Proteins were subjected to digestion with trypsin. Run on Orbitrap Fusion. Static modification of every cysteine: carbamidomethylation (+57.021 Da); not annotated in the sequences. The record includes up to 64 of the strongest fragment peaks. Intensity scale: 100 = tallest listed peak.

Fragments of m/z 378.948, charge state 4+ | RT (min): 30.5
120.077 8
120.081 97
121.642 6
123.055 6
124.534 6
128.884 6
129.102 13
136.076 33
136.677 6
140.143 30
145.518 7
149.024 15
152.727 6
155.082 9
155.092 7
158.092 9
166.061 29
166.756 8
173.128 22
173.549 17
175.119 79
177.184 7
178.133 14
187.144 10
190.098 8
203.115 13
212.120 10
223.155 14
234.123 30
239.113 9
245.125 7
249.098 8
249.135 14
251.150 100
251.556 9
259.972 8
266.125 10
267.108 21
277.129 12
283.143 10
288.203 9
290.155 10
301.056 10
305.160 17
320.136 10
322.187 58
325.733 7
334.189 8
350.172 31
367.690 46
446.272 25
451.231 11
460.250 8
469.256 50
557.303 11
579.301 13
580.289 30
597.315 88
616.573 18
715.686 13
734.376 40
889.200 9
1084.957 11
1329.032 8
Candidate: LHEANTLHQFFR (confidence 99%)
Calculated mass: 1511.7633 Da | Matched intensity: 56% | Backbone bonds with an ion: 8 of 11 | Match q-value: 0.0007 | Neutral mass: 1511.763 Da
Annotation: 120.08 [Imm-F], 158.09 [y(1)-17], 175.12 [y(1)], 223.16 [a(2)], 239.11 [int. HE-28], 249.10 [int. HE-18], 251.15 [b(2)], 266.13 [int. HQ], 267.11 [int. HE], 283.14 [b(5)(2+)], 305.16 [y(2)-17], 322.19 [y(2)], 367.69 [y(5)(2+)], 451.23 [b(4)], 469.26 [y(3)], 579.30 [y(4)-18], 580.29 [y(4)-17], 597.32 [y(4)], 734.38 [y(5)]